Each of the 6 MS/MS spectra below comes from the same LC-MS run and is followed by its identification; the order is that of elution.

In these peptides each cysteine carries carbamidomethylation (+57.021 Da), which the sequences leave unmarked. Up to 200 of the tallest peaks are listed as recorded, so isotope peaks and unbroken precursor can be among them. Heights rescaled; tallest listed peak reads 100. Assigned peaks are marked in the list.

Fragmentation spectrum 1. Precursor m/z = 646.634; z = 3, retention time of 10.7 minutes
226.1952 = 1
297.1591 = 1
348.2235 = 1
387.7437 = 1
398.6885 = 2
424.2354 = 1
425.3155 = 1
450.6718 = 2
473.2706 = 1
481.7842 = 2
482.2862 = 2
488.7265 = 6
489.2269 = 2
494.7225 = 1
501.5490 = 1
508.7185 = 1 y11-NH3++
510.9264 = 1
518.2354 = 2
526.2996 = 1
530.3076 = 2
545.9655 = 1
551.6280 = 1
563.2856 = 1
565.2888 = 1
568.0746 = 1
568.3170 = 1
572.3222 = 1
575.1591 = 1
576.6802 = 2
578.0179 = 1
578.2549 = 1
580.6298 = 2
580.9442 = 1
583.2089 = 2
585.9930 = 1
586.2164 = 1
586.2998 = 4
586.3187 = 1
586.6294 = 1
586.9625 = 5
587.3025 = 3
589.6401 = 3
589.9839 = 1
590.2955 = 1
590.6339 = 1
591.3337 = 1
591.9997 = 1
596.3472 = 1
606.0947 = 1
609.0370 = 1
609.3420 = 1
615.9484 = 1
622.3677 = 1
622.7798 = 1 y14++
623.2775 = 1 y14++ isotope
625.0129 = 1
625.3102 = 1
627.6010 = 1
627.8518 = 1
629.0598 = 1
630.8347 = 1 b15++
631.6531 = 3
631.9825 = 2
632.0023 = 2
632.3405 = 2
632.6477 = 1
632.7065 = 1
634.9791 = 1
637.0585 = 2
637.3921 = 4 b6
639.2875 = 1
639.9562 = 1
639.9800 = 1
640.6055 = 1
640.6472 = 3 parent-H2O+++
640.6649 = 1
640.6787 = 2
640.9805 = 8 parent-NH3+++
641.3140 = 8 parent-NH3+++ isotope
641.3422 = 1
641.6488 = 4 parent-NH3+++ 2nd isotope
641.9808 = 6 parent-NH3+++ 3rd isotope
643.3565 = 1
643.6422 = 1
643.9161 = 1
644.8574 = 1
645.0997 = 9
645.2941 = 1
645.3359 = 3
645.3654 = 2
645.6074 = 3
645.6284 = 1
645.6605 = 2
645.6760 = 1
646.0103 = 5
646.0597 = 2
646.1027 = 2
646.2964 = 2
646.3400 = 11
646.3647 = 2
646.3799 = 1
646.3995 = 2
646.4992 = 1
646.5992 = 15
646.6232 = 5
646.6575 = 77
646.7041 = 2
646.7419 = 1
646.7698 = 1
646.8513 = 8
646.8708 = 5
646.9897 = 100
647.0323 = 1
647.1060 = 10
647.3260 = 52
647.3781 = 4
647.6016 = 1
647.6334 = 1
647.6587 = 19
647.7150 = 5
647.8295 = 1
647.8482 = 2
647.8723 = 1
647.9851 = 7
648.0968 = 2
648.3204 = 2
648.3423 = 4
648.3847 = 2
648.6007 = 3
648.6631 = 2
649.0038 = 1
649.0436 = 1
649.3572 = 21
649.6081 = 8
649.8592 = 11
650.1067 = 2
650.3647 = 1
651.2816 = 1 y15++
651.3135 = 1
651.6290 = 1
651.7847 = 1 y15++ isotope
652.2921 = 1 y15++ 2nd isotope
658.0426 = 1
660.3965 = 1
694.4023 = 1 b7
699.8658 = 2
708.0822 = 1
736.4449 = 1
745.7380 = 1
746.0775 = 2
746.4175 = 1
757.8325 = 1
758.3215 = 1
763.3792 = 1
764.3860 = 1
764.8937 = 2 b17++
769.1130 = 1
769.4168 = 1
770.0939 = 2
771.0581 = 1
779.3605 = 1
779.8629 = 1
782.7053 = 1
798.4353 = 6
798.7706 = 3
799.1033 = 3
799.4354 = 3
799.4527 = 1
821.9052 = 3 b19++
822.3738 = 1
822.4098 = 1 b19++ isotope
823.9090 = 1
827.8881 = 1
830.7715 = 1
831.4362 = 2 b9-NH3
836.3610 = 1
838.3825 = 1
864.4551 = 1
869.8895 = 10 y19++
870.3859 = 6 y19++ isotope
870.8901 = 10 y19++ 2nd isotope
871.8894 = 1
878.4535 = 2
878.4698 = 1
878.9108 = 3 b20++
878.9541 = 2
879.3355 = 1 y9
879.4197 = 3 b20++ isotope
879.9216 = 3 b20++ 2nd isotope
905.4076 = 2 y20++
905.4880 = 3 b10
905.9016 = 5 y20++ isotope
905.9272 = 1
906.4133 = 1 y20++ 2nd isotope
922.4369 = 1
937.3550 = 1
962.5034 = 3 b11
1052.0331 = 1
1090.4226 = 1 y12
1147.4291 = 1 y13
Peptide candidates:
1) KAPKPDGPGGGPGGSHMGGNY | 0.99
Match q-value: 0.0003
From protein: RNA-binding protein FUS (FUS, P35637)
Position in protein: 448-468

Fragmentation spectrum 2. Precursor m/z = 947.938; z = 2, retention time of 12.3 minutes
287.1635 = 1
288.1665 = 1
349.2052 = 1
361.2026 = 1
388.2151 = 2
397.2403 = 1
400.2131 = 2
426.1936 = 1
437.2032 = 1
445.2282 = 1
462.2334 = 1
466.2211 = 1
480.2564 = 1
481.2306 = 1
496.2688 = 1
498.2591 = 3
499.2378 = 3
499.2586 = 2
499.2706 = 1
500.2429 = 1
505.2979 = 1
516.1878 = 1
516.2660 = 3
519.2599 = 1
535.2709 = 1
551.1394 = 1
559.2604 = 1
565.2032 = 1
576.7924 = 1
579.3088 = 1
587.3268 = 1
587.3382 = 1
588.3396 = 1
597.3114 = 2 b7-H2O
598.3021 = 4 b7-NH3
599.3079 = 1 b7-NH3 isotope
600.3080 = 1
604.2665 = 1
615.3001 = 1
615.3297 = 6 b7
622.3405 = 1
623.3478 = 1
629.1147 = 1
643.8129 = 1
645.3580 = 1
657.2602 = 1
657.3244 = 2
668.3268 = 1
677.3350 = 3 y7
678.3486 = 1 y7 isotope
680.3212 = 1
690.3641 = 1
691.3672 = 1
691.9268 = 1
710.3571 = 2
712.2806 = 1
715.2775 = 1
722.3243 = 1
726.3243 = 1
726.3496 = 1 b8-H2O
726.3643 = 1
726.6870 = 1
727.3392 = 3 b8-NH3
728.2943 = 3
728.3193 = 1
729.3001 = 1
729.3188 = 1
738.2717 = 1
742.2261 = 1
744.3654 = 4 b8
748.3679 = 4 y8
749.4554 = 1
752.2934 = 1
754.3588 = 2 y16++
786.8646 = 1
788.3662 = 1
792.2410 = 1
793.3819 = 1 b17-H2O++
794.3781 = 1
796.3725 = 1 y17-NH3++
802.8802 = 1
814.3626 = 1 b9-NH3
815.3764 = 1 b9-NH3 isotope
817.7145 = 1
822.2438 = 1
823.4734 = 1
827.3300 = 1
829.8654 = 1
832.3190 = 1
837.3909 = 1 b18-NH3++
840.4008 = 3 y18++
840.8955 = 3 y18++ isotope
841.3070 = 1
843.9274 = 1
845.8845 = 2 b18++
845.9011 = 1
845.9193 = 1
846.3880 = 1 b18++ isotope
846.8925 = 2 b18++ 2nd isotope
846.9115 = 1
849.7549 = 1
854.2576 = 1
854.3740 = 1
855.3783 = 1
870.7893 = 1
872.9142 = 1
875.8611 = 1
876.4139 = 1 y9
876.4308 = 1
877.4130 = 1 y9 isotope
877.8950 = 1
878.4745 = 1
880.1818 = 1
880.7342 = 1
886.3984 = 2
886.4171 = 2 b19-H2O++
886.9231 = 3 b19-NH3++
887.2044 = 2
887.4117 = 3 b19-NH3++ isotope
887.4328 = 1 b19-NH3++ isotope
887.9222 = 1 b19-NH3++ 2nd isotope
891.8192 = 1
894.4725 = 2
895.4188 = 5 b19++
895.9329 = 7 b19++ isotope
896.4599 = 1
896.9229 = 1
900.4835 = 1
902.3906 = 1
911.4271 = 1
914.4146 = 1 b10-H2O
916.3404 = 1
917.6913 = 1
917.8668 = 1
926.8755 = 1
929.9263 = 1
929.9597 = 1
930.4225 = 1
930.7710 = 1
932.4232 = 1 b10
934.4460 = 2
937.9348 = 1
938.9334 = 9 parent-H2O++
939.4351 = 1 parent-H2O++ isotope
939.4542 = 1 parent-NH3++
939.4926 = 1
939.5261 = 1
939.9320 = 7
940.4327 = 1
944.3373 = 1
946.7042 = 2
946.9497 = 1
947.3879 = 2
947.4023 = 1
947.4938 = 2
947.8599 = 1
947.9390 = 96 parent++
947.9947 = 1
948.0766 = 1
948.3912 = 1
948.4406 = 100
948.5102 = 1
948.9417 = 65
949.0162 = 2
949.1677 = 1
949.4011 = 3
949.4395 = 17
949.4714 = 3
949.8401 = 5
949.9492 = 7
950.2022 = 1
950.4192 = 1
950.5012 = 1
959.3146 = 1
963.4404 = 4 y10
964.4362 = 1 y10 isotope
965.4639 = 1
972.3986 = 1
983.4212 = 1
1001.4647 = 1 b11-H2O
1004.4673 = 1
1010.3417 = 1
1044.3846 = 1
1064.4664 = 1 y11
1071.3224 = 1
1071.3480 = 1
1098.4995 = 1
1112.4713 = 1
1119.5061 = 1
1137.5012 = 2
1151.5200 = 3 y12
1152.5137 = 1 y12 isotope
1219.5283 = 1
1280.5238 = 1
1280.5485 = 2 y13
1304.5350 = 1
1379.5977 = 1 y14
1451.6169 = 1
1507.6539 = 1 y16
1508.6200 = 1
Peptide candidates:
1) TNATGAVESTSQAGDRGSVS | 0.99
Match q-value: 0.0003
From protein: Protein kinase C and casein kinase substrate in neurons protein 1 (PACSIN1, Q9BY11)
Position in protein: 329-348

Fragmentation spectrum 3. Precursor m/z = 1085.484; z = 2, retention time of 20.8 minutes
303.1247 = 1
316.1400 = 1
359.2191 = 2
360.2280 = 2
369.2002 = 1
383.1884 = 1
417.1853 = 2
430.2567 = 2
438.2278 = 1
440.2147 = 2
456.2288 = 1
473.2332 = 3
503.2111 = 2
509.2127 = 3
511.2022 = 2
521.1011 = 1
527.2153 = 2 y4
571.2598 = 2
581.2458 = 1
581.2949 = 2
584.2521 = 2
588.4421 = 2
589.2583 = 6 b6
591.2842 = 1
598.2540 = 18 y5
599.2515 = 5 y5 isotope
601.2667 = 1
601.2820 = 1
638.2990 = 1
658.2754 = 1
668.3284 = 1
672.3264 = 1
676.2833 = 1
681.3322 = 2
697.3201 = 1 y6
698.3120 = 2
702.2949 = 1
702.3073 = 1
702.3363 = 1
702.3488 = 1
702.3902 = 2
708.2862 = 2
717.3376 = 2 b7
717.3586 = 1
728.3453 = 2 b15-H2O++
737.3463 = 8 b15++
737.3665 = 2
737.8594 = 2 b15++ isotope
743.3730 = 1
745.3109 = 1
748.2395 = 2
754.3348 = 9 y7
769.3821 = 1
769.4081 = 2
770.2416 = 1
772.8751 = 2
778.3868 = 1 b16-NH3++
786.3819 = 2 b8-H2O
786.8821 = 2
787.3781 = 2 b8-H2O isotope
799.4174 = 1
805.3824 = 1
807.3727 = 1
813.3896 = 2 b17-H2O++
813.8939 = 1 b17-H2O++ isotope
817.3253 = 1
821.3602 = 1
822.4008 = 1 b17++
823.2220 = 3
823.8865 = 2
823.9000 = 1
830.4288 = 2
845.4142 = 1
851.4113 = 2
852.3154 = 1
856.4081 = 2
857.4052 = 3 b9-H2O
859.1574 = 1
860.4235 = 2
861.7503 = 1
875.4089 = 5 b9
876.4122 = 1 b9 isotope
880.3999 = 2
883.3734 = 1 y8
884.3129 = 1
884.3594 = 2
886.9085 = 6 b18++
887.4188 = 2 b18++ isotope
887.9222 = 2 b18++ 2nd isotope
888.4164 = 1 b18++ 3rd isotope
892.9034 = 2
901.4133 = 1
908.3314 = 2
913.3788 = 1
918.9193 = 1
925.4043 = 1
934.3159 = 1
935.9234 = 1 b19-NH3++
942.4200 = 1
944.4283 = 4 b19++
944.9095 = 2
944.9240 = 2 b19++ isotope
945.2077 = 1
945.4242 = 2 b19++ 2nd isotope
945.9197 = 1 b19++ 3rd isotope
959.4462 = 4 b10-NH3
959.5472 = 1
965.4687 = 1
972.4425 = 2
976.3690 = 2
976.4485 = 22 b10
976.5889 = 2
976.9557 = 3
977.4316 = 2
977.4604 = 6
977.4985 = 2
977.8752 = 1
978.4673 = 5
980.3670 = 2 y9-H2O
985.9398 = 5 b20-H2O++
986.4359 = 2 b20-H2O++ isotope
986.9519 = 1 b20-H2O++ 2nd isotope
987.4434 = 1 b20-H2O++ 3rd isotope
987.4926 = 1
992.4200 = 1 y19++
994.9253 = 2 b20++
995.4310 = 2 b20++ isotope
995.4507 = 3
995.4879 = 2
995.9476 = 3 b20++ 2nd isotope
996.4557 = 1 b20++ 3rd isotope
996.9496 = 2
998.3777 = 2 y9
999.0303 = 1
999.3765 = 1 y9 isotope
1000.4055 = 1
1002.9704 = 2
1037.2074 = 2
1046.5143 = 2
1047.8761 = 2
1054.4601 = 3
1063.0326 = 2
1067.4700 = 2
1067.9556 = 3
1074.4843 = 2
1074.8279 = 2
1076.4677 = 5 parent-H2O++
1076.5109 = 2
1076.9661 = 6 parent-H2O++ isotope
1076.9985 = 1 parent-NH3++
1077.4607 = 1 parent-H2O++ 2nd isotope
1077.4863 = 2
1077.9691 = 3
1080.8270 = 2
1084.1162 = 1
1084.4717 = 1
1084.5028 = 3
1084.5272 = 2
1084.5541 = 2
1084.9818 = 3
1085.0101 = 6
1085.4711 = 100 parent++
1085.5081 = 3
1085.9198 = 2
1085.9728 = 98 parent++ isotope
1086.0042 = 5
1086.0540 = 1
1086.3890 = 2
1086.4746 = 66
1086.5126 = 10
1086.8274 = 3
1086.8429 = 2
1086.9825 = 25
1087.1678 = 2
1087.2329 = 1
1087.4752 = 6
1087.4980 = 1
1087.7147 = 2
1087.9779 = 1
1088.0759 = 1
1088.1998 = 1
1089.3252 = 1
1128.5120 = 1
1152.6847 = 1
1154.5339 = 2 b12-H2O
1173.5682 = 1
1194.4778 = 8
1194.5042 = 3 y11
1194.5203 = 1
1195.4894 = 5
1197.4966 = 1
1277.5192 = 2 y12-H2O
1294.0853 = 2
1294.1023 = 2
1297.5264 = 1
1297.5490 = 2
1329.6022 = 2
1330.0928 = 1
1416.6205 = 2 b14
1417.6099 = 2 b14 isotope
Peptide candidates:
1) EGTVSDKSATPVDEGVAEDTY | 0.99
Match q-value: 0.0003
From protein: Microtubule-associated protein 1B (MAP1B, P46821)
Position in protein: 1523-1543

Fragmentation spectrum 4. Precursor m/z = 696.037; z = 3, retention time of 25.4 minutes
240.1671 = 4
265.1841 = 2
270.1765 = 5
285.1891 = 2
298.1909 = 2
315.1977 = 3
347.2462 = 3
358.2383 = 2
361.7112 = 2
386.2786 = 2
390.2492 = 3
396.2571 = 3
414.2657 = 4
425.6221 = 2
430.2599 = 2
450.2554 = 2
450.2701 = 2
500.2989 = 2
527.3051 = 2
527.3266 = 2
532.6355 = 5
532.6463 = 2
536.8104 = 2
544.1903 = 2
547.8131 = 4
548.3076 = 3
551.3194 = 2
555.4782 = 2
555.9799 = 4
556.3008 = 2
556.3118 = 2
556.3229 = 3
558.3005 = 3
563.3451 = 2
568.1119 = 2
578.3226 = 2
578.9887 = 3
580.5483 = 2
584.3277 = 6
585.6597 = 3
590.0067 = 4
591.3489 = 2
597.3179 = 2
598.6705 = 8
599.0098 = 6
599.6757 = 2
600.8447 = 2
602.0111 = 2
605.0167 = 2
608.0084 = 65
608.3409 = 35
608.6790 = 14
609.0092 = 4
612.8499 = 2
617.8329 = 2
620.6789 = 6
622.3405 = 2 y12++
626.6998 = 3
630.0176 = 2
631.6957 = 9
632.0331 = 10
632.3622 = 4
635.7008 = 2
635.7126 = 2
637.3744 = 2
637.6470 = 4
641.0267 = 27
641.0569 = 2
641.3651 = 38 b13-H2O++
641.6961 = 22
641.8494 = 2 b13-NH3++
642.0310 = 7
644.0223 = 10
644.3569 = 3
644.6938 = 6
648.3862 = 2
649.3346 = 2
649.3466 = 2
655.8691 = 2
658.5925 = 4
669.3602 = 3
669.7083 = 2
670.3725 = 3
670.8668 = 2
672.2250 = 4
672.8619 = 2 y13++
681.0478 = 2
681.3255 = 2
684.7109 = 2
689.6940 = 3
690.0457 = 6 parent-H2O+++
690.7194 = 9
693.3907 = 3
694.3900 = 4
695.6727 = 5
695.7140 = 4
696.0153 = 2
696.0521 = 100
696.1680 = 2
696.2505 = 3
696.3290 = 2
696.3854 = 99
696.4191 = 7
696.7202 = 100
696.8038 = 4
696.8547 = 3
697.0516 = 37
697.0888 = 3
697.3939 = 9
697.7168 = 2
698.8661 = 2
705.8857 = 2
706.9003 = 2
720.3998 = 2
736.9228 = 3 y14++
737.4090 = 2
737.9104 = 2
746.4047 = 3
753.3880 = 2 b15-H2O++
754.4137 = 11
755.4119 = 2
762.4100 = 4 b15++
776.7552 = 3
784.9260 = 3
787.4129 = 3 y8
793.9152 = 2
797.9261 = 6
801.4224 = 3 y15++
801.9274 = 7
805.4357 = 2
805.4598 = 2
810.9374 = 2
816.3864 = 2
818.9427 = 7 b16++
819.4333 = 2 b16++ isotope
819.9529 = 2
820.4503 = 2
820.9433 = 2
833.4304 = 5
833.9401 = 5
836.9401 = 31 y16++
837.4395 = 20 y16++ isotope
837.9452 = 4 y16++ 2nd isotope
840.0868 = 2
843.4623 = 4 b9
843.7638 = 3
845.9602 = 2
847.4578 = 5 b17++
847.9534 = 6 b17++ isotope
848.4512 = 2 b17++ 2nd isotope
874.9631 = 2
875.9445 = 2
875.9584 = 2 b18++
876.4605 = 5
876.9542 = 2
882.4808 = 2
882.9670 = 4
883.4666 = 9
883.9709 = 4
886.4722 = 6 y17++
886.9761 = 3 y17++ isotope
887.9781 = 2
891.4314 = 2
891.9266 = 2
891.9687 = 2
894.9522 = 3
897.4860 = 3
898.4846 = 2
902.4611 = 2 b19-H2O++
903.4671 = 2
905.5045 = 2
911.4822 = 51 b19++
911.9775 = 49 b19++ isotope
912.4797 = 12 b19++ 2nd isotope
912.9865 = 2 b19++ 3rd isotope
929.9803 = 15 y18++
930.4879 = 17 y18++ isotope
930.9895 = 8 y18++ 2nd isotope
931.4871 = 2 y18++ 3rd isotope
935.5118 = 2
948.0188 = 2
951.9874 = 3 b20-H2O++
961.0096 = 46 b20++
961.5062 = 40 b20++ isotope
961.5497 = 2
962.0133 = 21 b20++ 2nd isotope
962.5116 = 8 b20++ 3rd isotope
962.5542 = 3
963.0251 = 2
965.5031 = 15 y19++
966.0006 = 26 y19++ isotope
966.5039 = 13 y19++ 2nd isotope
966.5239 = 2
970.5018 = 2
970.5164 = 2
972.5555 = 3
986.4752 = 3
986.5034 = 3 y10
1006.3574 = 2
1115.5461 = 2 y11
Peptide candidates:
1) GVASVAEKTKEQASHLGGAVF | 0.99
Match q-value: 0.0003
From protein: Beta-synuclein (SNCB, Q16143)
Position in protein: 51-71

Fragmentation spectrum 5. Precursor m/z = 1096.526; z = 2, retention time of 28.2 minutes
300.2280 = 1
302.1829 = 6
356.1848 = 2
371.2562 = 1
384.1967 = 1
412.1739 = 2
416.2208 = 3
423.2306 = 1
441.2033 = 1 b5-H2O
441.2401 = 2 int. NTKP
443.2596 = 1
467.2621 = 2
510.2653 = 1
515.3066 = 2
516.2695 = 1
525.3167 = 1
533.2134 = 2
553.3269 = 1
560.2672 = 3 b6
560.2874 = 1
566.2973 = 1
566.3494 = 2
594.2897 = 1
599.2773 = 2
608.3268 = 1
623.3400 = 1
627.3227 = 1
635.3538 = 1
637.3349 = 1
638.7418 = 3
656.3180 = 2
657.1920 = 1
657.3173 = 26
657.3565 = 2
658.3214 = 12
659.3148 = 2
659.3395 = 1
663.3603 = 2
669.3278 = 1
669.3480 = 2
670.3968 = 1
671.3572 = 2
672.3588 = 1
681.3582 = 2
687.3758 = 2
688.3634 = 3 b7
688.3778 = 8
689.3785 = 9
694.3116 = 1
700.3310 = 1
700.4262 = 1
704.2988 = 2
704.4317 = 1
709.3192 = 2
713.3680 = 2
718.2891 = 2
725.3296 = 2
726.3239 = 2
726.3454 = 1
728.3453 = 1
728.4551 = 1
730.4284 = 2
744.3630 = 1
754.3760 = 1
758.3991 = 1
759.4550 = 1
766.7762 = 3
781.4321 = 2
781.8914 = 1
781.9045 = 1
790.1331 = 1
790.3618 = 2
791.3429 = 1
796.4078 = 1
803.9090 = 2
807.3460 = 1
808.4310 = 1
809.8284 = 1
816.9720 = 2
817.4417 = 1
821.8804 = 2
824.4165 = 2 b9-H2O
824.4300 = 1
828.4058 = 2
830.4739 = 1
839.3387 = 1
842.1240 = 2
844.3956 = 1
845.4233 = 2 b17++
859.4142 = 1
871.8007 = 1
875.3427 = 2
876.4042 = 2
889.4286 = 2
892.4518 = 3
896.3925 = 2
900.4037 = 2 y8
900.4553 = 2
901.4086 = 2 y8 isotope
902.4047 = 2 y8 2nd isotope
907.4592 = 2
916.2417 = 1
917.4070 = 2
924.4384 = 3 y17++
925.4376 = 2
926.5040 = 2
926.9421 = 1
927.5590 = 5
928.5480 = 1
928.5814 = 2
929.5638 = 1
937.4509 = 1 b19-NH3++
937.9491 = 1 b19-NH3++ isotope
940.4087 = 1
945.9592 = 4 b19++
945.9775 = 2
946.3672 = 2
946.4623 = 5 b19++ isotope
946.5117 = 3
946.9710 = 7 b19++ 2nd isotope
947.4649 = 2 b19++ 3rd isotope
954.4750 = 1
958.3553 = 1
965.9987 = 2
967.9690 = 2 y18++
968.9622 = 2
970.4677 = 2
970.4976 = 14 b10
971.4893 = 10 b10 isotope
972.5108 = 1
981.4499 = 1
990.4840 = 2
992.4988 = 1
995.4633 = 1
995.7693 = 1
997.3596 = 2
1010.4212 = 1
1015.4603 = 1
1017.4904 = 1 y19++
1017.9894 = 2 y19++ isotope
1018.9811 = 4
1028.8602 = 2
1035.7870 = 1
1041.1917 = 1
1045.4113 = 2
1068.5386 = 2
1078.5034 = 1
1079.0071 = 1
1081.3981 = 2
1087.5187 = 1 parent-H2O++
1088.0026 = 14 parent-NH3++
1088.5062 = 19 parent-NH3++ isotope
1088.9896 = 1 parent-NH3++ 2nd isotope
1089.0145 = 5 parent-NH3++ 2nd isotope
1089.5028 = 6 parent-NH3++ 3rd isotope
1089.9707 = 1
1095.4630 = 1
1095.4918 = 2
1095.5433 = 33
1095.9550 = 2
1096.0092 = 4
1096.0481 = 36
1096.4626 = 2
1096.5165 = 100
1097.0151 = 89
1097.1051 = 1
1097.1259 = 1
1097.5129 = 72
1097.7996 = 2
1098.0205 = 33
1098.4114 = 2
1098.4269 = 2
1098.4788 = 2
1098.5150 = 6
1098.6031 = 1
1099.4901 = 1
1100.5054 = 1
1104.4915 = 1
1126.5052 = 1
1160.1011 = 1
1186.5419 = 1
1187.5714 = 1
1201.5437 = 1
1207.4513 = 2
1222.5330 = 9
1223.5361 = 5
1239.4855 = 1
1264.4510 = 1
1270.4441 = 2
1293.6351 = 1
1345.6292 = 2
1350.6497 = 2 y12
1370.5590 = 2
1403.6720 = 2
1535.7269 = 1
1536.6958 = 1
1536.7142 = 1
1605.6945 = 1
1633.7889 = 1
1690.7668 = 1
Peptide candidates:
1) SAVSNTKPGQPPQGWPGSNPW | 0.99
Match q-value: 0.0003
From protein: MAPK-interacting and spindle-stabilizing protein-like (MAPK1IP1L, Q8NDC0)
Position in protein: 20-40

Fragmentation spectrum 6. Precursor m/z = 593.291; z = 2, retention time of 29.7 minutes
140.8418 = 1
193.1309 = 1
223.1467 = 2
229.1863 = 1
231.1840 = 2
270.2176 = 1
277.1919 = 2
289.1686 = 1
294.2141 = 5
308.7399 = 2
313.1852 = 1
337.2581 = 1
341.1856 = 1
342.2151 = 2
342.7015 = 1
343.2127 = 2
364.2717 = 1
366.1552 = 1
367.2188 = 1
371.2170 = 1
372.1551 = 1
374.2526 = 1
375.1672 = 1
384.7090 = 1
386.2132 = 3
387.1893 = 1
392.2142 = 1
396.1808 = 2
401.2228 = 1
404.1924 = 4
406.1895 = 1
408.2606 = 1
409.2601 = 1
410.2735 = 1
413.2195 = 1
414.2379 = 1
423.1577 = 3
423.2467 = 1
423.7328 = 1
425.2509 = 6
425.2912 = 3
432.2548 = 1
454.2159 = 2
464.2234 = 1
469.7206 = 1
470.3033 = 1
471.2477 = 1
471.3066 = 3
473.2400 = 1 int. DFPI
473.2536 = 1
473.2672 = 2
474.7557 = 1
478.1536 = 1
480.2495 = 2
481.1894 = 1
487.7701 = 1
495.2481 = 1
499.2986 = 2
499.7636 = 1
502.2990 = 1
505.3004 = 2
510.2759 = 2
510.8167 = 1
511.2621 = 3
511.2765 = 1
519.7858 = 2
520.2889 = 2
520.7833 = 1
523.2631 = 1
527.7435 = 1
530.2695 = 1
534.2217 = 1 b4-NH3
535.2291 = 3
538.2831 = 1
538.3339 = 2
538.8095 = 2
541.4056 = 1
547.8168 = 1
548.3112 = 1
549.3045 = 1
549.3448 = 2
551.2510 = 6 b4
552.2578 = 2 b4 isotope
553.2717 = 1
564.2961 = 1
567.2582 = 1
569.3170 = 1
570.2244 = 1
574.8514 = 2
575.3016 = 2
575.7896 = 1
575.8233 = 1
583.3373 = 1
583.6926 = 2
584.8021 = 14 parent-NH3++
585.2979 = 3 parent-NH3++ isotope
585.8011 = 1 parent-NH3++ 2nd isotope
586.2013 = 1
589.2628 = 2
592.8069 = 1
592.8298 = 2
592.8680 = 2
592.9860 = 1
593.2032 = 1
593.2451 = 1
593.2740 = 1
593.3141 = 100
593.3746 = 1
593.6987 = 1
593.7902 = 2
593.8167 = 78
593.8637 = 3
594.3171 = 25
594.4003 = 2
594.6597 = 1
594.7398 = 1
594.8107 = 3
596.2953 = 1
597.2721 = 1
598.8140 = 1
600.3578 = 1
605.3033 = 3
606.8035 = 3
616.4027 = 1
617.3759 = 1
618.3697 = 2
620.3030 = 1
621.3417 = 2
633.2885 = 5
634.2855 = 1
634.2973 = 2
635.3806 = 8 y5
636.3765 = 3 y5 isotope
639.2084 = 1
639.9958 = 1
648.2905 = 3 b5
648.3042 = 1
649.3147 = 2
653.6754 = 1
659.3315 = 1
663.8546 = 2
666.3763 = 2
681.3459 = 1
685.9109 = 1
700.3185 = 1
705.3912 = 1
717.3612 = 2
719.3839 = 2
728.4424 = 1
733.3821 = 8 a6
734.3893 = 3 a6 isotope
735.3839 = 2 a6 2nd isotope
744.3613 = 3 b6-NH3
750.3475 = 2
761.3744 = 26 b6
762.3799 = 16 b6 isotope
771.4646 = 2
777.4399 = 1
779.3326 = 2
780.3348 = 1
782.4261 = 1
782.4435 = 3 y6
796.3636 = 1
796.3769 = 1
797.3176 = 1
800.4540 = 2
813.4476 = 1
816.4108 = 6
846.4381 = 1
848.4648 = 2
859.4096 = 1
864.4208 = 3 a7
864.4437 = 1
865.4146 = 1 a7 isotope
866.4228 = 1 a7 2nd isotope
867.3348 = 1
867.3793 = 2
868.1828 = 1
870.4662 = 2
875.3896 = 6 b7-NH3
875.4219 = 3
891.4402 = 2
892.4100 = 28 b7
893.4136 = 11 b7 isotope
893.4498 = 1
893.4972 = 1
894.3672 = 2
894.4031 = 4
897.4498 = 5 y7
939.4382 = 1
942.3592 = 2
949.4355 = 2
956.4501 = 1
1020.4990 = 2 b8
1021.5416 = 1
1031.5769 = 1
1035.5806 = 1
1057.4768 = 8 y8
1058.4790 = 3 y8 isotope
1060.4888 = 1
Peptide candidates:
1) KCDFPIMKF | 0.99
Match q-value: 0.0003
From protein: Lactoylglutathione lyase (GLO1, Q04760)
Position in protein: 60-68

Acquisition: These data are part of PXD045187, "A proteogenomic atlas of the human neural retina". Source organism: Homo sapiens. The sample: material: neural retina; clinical group: healthy (no visual impairment). The enzyme used for digestion was chymotrypsin. MS/MS acquired on timsTOF Pro 2.